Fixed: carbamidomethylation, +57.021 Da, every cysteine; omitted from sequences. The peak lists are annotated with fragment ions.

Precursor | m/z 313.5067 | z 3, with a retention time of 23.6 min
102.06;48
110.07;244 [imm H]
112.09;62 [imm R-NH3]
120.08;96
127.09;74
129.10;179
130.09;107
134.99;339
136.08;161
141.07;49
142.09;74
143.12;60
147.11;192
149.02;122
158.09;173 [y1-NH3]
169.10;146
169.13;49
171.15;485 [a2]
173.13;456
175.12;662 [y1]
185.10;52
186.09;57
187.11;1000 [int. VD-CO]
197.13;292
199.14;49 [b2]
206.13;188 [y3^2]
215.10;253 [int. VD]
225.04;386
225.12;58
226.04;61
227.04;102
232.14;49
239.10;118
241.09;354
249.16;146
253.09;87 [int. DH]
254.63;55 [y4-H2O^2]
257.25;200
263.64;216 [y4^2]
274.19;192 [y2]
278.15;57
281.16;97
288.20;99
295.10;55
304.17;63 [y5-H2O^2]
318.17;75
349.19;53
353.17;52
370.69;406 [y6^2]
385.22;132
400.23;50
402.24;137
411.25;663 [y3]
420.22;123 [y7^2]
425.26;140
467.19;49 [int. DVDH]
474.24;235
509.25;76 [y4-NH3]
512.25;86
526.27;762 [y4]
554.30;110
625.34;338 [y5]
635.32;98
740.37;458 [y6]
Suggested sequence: VVDVDHVR (secure)
Elemental formula: C40H67N13O13
Intensity explained: 55%
Cleavages seen: 7 of 7
Order not fixed by the main ion series: none

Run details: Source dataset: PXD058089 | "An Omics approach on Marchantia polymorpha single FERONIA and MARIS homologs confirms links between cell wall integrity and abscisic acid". Sample source (organism): Marchantia polymorpha. The sample: run type: fraction series; material: thallus with rhizoids; pooled conditions: Tak-1, Tak-2, Mpfer-1, Mpmri-1; extract: strong cation exchange fractionation; fraction: SCX fraction 7. Digest: trypsin. The instrument in this experiment was Q Exactive Plus; ions were fragmented by HCD.